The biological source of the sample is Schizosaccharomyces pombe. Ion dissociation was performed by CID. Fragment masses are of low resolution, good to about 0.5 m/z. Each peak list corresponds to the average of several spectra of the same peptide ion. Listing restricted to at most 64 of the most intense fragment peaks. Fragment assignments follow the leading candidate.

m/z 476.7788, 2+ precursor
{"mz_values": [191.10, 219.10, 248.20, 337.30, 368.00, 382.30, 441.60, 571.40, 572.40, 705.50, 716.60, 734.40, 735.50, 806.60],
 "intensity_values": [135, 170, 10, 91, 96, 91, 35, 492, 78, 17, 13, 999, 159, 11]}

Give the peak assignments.
248.20 (y2 +TK) | 571.40 (y5 +PLL) | 734.40 (y6 +Y) | 368.00 (y6++) | 441.60 (y7++ +F) | 219.10 (b2 +AF) | 382.30 (b3 +Y) | 705.50 (b6 +PLL) | 806.60 (b7 +T) | 191.10 (a2) | 572.40 (y5 isotope) | 735.50 (y6 isotope)

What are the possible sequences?
AFYPLLTK
Confidence: very strong, 99%

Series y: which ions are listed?
y2, y5, y6 and y7.

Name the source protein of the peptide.
Uncharacterized oxidoreductase C663.09c (SPCC663.09c, Q7Z9I2), residues 124 to 131.

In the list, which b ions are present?
b2, b3, b6 and b7.